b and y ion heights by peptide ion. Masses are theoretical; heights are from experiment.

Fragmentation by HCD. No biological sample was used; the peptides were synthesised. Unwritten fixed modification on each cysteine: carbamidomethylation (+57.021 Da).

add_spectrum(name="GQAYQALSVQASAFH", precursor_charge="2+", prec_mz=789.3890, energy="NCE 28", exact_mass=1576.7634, peakList=[(156.077, 260, "y(1)"), (186.087, 700, "b(2)"), (257.124, 1000, "b(3)"), (303.145, 180, "y(2)"), (374.182, 170, "y(3)"), (380.193, 10, "y(7)++"), (420.188, 190, "b(4)"), (461.214, 230, "y(4)"), (532.251, 240, "y(5)"), (548.246, 70, "b(5)"), (579.799, 40, "y(11)++"), (619.283, 140, "b(6)"), (660.310, 230, "y(6)"), (661.330, 80, "y(12)++"), (732.367, 80, "b(7)"), (759.378, 220, "y(7)"), (819.400, 30, "b(8)"), (846.410, 640, "y(8)"), (918.468, 10, "b(9)"), (959.495, 410, "y(9)"), (1030.532, 480, "y(10)"), (1158.590, 210, "y(11)"), (1321.654, 140, "y(12)"), (1392.691, 100, "y(13)")])

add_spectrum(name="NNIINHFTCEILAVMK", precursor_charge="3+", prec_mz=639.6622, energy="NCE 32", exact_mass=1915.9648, peakList=[(147.113, 230, "y(1)"), (229.093, 1000, "b(2)"), (278.153, 580, "y(2)"), (281.175, 10, "y(5)++"), (342.177, 330, "b(3)"), (377.222, 240, "y(3)"), (448.259, 370, "y(4)"), (482.254, 30, "y(8)++"), (561.343, 510, "y(5)"), (569.304, 10, "b(5)"), (622.280, 70, "b(10)++"), (674.427, 290, "y(6)"), (674.841, 340, "y(11)++"), (678.822, 20, "b(11)++"), (731.863, 310, "y(12)++"), (770.882, 70, "b(13)++"), (788.405, 520, "y(13)++"), (803.470, 210, "y(7)"), (844.947, 280, "y(14)++"), (901.968, 70, "y(15)++"), (954.479, 20, "b(8)"), (963.500, 220, "y(8)"), (1064.548, 310, "y(9)"), (1211.616, 230, "y(10)"), (1243.552, 50, "b(10)"), (1348.675, 40, "y(11)"), (1462.718, 20, "y(12)")])

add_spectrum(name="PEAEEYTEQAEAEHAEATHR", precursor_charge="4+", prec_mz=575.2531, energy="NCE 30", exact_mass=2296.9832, peakList=[(175.119, 90, "y(1)"), (227.103, 110, "b(2)"), (298.140, 110, "b(3)"), (312.178, 20, "y(2)"), (411.204, 160, "y(7)++"), (413.226, 10, "y(3)"), (427.182, 130, "b(4)"), (450.545, 20, "y(12)+++"), (475.726, 70, "y(8)++"), (484.263, 80, "y(4)"), (511.244, 240, "y(9)++"), (556.225, 370, "b(5)"), (575.765, 1000, "y(10)++"), (611.284, 730, "y(11)++"), (613.305, 120, "y(5)"), (675.313, 340, "y(12)++"), (684.342, 200, "y(6)"), (719.288, 210, "b(6)"), (739.835, 200, "y(13)++"), (790.358, 120, "y(14)++"), (820.336, 80, "b(7)"), (821.401, 130, "y(7)"), (949.379, 40, "b(8)"), (950.444, 70, "y(8)"), (1021.481, 20, "y(9)"), (1077.437, 20, "b(9)")])

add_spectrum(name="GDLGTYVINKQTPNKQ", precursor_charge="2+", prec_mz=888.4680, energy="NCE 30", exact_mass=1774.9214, peakList=[(147.076, 120, "y(1)"), (173.056, 20, "b(2)"), (275.171, 330, "y(2)"), (286.140, 110, "b(3)"), (343.161, 130, "b(4)"), (389.214, 130, "y(3)"), (444.209, 230, "b(5)"), (479.259, 10, "y(8)++"), (486.267, 1000, "y(4)"), (535.801, 40, "y(9)++"), (585.336, 170, "y(10)++"), (587.315, 360, "y(5)"), (607.272, 270, "b(6)"), (666.867, 210, "y(11)++"), (706.341, 280, "b(7)"), (715.373, 140, "y(6)"), (717.391, 140, "y(12)++"), (745.902, 270, "y(13)++"), (802.444, 420, "y(14)++"), (815.433, 40, "b(15)++"), (819.425, 110, "b(8)"), (843.468, 220, "y(7)"), (859.957, 20, "y(15)++"), (933.468, 30, "b(9)"), (957.511, 610, "y(8)"), (1061.563, 30, "b(10)"), (1070.595, 770, "y(9)"), (1169.664, 440, "y(10)"), (1189.621, 120, "b(11)"), (1290.669, 330, "b(12)"), (1332.727, 300, "y(11)"), (1387.722, 10, "b(13)"), (1433.775, 80, "y(12)"), (1490.796, 80, "y(13)"), (1501.765, 40, "b(14)")])